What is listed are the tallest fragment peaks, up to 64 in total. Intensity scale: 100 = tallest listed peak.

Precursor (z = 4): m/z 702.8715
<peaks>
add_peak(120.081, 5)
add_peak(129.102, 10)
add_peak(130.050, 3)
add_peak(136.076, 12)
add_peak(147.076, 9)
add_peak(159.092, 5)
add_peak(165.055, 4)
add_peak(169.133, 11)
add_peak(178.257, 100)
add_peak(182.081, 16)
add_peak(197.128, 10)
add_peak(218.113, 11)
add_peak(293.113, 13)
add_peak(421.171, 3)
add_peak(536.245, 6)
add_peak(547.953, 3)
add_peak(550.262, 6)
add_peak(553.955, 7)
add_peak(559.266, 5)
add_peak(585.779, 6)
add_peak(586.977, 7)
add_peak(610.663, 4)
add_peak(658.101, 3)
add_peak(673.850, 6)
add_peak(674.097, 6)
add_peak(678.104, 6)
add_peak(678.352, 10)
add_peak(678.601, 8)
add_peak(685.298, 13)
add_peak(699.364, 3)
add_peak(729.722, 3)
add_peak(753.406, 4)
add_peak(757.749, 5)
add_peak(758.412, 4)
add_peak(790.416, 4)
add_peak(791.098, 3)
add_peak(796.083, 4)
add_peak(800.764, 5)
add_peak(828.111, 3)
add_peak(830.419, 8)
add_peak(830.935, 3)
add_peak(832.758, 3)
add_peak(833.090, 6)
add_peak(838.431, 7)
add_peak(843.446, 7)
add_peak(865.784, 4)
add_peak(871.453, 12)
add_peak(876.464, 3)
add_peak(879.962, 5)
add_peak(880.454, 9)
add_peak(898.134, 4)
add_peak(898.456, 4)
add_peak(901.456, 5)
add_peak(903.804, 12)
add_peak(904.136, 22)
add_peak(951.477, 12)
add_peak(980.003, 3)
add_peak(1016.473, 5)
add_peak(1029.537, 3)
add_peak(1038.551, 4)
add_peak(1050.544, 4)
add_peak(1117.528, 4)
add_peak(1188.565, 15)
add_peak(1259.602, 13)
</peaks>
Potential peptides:
1) VPVEVSRKNPKFM[+15.9949]ETVAEKALQEY - 90%
PTMs: oxidation on M13; Formula: C125H202N32O39S; Calculated monoisotopic mass: 2807.4528 Da; Mass error: +1.5 ppm; Intensity explained: 35%; Cleavages seen: 7 of 23; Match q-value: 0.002; Source protein: Clusterin (CLU, P10909); Position in protein: 419-442; Protein's organism: Homo sapiens
Matched peaks: y1+ at 182.081; y8+ at 951.477; y9+ at 1050.544; y21+++ at 838.431; y22+++ at 871.453; y23+++ at 903.804; y23++++ at 678.104; b2+ at 197.128; b15++ at 879.962; b15+++ at 586.977; b18++ at 1029.537; b23+++ at 876.464; y2-H2O+ at 293.113; y3-H2O+ at 421.171; a2+ at 169.133; imm(F) at 120.081; imm(Y) at 136.076; y23++++ M+1 at 678.352; y23++++ M+2 at 678.601; y23+++ M+1 at 904.136

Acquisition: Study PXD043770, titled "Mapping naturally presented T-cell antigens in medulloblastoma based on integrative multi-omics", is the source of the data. Organism: Homo sapiens. Conditions of this sample: material: brain tumor tissue; clinical group: medulloblastoma; extract: HLA class II immunoprecipitation (Tü39 and L243). A protease was not used on the sample before the peptides were measured. The mass spectrometer used was Orbitrap Fusion Lumos, with HCD as the fragmentation method.